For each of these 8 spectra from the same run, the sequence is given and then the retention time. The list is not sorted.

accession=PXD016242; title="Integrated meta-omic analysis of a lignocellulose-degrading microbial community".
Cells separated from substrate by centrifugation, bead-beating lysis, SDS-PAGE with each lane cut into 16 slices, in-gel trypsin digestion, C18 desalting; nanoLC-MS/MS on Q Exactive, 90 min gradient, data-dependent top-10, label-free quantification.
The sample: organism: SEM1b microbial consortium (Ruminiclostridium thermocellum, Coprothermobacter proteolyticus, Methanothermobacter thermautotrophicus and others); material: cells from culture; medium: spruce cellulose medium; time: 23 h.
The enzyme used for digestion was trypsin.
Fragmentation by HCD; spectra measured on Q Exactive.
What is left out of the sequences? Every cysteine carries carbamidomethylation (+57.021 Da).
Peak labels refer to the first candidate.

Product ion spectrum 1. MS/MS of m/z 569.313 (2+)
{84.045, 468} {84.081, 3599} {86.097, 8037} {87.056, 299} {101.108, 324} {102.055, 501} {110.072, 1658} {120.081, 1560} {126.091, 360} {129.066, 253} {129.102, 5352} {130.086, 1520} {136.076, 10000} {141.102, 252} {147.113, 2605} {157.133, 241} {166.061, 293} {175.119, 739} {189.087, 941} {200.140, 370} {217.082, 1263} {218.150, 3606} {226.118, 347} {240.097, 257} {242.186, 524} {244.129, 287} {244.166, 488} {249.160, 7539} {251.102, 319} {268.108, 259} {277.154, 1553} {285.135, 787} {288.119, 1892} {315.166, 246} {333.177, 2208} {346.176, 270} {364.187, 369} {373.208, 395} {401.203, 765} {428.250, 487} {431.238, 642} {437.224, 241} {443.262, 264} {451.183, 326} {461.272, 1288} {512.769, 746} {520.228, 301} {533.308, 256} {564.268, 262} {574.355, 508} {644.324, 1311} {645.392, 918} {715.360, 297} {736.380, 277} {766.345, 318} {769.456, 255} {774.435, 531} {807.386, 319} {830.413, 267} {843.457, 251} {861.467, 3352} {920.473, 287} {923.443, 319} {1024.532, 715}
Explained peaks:
147.113,y1
218.150,y2
333.177,y3
461.272,y4
574.355,y5
645.392,y6
774.435,y7
861.467,y8
431.238,y8++
1024.532,y9
512.769,y9++
277.154,b2
364.187,b3
564.268,b5
920.473,b8
129.102,y1-H2O
130.086,y1-NH3
200.140,y2-H2O
315.166,y3-H2O
443.262,y4-H2O
843.457,y8-H2O
346.176,b3-H2O
249.160,a2
189.087,SE-CO internal
217.082,SE internal
242.186,IK internal
244.129,KN(deam) internal
251.102,YS internal
288.119,SEA internal
401.203,SEAI internal
428.250,AIKN(deam) internal
451.183,YSEA internal
84.045,imm(E-H2O)
84.081,imm(K-NH3)
86.097,imm(L/I)
101.108,imm(K)
102.055,imm(E)
136.076,imm(Y)
Assignment: LYSEAIKN(deam)AK [0.99]
Recorded at 14.8 min

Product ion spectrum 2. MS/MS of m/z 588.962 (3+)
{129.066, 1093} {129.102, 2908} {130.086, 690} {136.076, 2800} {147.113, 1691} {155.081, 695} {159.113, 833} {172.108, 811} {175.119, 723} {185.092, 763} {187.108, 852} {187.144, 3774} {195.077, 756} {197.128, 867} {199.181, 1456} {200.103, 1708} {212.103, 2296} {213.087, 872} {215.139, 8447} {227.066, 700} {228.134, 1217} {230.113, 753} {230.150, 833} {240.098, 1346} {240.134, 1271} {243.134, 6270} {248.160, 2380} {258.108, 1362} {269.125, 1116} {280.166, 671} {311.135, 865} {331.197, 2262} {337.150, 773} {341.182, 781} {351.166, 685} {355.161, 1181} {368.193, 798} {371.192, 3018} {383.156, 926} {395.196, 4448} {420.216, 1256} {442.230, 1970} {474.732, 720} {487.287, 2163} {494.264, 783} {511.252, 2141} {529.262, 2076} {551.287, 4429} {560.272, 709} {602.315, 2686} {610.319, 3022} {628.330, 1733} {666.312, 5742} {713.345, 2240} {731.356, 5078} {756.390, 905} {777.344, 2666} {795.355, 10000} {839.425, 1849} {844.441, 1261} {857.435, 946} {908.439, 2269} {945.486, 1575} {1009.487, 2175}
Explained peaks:
147.113,y1
248.160,y2
395.196,y3
494.264,y4
551.287,y5
666.312,y6
795.355,y7
908.439,y8
1009.487,y9
243.134,b2
371.192,b3
442.230,b4
529.262,b5
628.330,b6
756.390,b7
857.435,b8
129.102,y1-H2O
130.086,y1-NH3
230.150,y2-H2O
331.197,y3-CH4SO
487.287,y5-CH4SO
602.315,y6-CH4SO
731.356,y7-CH4SO
777.344,y7-H2O
844.441,y8-CH4SO
945.486,y9-CH4SO
560.272,y10-H2O++
511.252,b5-H2O
610.319,b6-H2O
839.425,b8-H2O
215.139,a2
159.113,SV-CO internal
172.108,QA-CO internal
187.108,SV internal
200.103,QA internal
212.103,QT-H2O internal
228.134,VQ internal
230.113,QT internal
240.098,EQ-H2O internal
258.108,EQ internal
Assignment: LEQASVQTIEN(deam)GVM(ox)TK [0.99]
Recorded at 29.9 min

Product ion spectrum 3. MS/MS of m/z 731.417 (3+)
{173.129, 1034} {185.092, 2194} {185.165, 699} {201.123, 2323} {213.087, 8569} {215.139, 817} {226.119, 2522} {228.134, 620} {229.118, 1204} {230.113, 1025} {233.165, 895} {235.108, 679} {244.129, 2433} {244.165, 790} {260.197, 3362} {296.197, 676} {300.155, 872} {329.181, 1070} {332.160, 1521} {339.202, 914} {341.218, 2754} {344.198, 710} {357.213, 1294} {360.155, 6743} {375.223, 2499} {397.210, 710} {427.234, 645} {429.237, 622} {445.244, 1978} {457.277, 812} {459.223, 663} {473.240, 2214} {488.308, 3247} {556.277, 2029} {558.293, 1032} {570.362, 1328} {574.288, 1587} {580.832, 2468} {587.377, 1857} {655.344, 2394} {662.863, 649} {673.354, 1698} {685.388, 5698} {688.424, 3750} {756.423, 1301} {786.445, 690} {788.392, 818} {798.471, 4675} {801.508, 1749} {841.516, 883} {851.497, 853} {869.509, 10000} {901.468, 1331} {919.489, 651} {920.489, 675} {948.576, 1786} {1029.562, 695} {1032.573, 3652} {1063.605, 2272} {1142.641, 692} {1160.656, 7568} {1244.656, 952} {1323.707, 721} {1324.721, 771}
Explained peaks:
260.197,y2
375.223,y3
488.308,y4
587.377,y5
688.424,y6
801.508,y7
948.576,y8
1063.605,y9
1160.656,y10
580.832,y10++
457.277,b4
570.362,b5
685.388,b6
798.471,b7
869.509,b8
1032.573,b9
1244.656,b11
357.213,y3-H2O
1142.641,y10-H2O
851.497,b8-H2O
841.516,a8
173.129,TV-CO internal
185.092,PD-CO internal
201.123,TV internal
213.087,PD internal
215.139,IT internal
228.134,QV internal
229.118,LD internal
230.113,TQ internal
235.108,AY internal
244.129,N(deam)K internal
300.155,DIA internal
329.181,TQV internal
332.160,AYP internal
341.218,QVL internal
360.155,PDF internal
429.237,TVLN(deam) internal
445.244,IAYP internal
473.240,PDFI internal
574.288,PDFIT internal
673.354,PDFITV internal
Assignment: KTQVLDIAYPDFITVLN(deam)KL [0.99]
Recorded at 66.5 min

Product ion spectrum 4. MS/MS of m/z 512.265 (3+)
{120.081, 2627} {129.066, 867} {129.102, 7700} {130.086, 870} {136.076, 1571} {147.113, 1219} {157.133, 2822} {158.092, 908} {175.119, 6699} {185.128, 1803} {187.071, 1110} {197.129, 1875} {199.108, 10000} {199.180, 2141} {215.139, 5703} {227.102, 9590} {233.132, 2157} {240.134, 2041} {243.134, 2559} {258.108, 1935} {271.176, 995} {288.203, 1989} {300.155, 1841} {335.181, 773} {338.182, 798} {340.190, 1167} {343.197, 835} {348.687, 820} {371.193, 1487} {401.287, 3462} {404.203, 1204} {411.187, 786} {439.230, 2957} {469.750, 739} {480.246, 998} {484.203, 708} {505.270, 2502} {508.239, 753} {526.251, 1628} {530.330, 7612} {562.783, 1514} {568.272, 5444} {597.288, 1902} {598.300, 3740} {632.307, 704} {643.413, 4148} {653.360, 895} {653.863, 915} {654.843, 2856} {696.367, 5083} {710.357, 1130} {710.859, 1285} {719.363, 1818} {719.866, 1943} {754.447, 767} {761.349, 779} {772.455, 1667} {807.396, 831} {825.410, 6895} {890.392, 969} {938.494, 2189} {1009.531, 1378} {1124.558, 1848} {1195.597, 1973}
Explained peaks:
175.119,y1
338.182,y2
439.230,y3
568.272,y4
696.367,y5
348.687,y5++
825.410,y6
938.494,y7
469.750,y7++
1009.531,y8
505.270,y8++
1124.558,y9
562.783,y9++
1195.597,y10
598.300,y10++
654.843,y11++
719.363,y12++
227.102,b2
340.190,b3
526.251,b5
597.288,b6
158.092,y1-NH3
807.396,y6-H2O
404.203,y6-H2O++
710.357,y12-H2O++
508.239,b5-H2O
199.108,a2
157.133,IA-CO internal
185.128,IA internal
187.071,AD internal
215.139,EI-CO internal
243.134,EI internal
258.108,ADA internal
300.155,IAD internal
371.193,IADA internal
136.076,imm(Y)
710.859,y12-H2O++ M+1
719.866,y12++ M+1
Assignment: PEIADAIEKETYR [0.99]
Recorded at 27.7 min

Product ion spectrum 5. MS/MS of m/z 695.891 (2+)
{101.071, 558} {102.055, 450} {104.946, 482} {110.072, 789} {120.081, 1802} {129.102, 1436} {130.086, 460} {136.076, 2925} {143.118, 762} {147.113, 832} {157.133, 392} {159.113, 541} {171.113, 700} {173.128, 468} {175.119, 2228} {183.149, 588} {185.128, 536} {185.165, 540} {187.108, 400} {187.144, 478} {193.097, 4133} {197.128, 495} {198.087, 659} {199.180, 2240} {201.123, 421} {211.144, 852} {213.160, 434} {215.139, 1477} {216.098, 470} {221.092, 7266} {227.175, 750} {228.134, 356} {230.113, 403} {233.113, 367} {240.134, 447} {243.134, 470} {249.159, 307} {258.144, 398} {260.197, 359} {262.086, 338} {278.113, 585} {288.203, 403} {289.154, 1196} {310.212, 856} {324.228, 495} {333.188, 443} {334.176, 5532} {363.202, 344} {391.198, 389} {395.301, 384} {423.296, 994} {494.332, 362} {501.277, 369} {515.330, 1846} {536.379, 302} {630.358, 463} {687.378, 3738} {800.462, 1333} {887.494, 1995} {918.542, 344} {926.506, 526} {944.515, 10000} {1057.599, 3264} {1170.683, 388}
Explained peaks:
175.119,y1
288.203,y2
515.330,y4
630.358,y5
687.378,y6
800.462,y7
887.494,y8
944.515,y9
1057.599,y10
1170.683,y11
221.092,b2
334.176,b3
926.506,y9-H2O
193.097,a2
143.118,IG-CO internal
171.113,IG internal
173.128,SI-CO internal
199.180,LI-CO internal
201.123,SI internal
227.175,LI internal
228.134,NI internal
240.134,IGS-H2O internal
258.144,IGS internal
136.076,imm(Y)
Assignment: GYLIGSIGN(deam)NILR [0.98]
Recorded at 49.4 min

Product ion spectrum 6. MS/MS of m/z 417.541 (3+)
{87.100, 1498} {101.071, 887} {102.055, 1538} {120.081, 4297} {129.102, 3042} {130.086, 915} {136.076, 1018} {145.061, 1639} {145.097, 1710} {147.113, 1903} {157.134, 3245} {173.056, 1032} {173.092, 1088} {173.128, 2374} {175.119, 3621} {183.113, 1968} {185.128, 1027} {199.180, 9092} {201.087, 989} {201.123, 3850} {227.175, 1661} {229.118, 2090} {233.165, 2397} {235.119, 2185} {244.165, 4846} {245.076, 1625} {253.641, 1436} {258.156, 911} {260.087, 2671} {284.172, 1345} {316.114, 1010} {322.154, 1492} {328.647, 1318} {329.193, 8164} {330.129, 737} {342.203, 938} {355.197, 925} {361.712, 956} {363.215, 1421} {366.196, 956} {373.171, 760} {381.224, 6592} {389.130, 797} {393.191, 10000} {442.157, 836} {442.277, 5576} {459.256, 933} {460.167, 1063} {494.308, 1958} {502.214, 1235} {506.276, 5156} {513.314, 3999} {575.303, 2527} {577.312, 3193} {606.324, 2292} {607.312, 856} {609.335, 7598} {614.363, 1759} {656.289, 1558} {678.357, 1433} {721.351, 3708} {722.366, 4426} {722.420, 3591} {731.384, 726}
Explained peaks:
175.119,y1
322.154,y2
393.191,y3
506.276,y4
253.641,y4++
577.312,y5
678.357,y6
201.123,b2
373.171,b4
502.214,b5
258.156,y2-CH4SO
329.193,y3-CH4SO
442.277,y4-CH4SO
513.314,y5-CH4SO
614.363,y6-CH4SO
731.384,y7-H2O
366.196,y7-H2O++
183.113,b2-H2O
656.289,b7-H2O
173.128,a2
260.087,SGN(deam) internal
316.114,N(deam)EA internal
389.130,SGN(deam)E internal
102.055,imm(E)
Assignment: LSGN(deam)EATAIAM(ox)R [0.95]
Recorded at 20.0 min

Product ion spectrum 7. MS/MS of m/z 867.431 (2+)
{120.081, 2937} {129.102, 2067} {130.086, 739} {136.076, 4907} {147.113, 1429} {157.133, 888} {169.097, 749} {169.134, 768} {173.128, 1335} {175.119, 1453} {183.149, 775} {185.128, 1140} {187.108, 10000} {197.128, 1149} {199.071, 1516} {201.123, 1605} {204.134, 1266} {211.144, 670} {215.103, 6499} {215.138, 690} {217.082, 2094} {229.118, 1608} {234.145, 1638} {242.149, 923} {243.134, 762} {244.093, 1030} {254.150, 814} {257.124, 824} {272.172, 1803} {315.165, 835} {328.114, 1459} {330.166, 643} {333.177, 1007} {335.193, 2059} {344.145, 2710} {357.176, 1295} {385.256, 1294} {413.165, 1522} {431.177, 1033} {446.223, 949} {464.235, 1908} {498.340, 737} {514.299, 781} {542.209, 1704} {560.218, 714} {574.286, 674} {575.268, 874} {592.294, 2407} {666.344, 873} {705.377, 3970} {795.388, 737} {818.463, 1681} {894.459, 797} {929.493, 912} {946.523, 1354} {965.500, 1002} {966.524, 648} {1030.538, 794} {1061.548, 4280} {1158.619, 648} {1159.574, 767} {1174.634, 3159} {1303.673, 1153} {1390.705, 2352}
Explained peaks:
147.113,y1
234.145,y2
335.193,y3
464.235,y4
592.294,y5
705.377,y6
818.463,y7
946.523,y8
1061.548,y9
1174.634,y10
1303.673,y11
1390.705,y12
215.103,b2
344.145,b3
431.177,b4
560.218,b5
129.102,y1-H2O
130.086,y1-NH3
446.223,y4-H2O
574.286,y5-H2O
575.268,y5-NH3
929.493,y8-NH3
413.165,b4-H2O
542.209,b5-H2O
187.108,a2
199.071,ES-H2O internal
201.123,VE-CO internal
215.138,Q(deam)I-CO internal
217.082,ES internal
229.118,VE internal
242.149,QI internal
243.134,Q(deam)I internal
244.093,N(deam)Q internal
330.166,SQ(deam)I internal
357.176,IN(deam)Q internal
Assignment: DVESQ(deam)IN(deam)QILQETSK [0.98]
Recorded at 63.9 min

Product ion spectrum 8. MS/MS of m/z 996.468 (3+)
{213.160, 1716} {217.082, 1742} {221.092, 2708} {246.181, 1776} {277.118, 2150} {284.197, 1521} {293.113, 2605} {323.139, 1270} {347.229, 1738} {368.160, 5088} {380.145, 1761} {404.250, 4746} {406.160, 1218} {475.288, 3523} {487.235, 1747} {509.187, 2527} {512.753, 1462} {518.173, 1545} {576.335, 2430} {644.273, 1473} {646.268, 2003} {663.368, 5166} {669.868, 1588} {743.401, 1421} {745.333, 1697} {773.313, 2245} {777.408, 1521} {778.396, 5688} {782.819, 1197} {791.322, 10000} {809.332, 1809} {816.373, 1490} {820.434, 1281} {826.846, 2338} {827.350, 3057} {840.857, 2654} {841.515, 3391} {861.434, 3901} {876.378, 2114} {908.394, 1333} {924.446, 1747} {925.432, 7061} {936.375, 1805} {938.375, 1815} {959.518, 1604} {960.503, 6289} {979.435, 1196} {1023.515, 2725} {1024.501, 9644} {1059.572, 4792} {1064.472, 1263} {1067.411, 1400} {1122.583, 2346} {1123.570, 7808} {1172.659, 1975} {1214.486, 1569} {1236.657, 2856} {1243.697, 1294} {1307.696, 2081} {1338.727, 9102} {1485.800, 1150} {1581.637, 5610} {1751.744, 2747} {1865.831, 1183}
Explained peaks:
246.181,y2
347.229,y3
404.250,y4
475.288,y5
576.335,y6
663.368,y7
778.396,y8
925.432,y9
1024.501,y10
512.753,y10++
1123.570,y11
1236.657,y12
1307.696,y13
221.092,b2
368.160,b3
644.273,b5
773.313,b6
936.375,b7
1064.472,b8
1581.637,b13
791.322,b13++
840.857,b14++
1751.744,b15
876.378,b15++
861.434,y9-CH4SO
960.503,y10-CH4SO
1059.572,y11-CH4SO
1172.659,y12-CH4SO
1243.697,y13-CH4SO
213.160,IV internal
217.082,TD internal
277.118,FE internal
284.197,VAI internal
293.113,EY internal
406.160,FEE internal
Assignment: YGFFEEYKTDDADVAIVVM(ox)N(deam)STAGTVK [0.98]
Recorded at 50.9 min